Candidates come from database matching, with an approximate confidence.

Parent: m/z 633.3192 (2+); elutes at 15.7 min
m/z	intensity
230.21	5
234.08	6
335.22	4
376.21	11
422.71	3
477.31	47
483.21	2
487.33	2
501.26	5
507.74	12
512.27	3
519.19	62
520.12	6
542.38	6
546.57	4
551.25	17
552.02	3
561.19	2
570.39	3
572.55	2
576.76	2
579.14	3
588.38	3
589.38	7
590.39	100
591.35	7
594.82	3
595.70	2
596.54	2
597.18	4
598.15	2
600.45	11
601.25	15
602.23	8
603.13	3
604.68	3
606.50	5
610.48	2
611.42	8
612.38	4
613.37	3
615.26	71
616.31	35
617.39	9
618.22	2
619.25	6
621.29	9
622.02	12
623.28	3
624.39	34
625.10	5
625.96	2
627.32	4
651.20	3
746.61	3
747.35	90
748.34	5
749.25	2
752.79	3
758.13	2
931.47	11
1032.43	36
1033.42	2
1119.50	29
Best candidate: [+229.1629]-EQM[+15.9949]LPSTSQ (fairly confident)
Elemental formula: C49[13C]4H89N12[15N]O20S; Intensity explained: 51%; Species: Mus musculus; Precursor neutral mass: 1264.624 Da
Peaks accounted for:
230.21	5	?
234.08	6	y2
335.22	4	y3
376.21	11	?
422.71	3	?
477.31	47	?
483.21	2	?
487.33	2	b2
501.26	5	y5-H2O
507.74	12	?
512.27	3	?
519.19	62	y5
520.12	6	y5 isotope
542.38	6	?
546.57	4	?
551.25	17	?
552.02	3	?
561.19	2	?
570.39	3	?
572.55	2	?
576.76	2	?
579.14	3	?
588.38	3	?
589.38	7	?
590.39	100	?
591.35	7	?
594.82	3	?
595.70	2	?
596.54	2	?
597.18	4	?
598.15	2	?
600.45	11	?
601.25	15	?
602.23	8	?
603.13	3	?
604.68	3	?
606.50	5	?
610.48	2	?
611.42	8	?
612.38	4	?
613.37	3	?
615.26	71	y6-NH3
616.31	35	y6-NH3 isotope
617.39	9	?
618.22	2	?
619.25	6	?
621.29	9	?
622.02	12	?
623.28	3	?
624.39	34	parent-H2O++
625.10	5	?
625.96	2	?
627.32	4	?
651.20	3	?
746.61	3	?
747.35	90	b4
748.34	5	b4 isotope
749.25	2	?
752.79	3	?
758.13	2	?
931.47	11	b6
1032.43	36	b7
1033.42	2	b7 isotope
1119.50	29	b8

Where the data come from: The sample under study is from Mus musculus. The study developed a mass spectrometric method to detect selenium incorporated into proteins in place of sulfur, focusing on thermogenic adipose tissue in mice. It examined facultative selenocysteine incorporation at cysteine sites such as UCP1 C253 and the effect of dietary selenium supplementation. Digestion protease: trypsin. Mass spectrometer: LTQ Orbitrap Velos. Fragmentation method: CID. Fragment masses are of low resolution, good to about 0.5 m/z.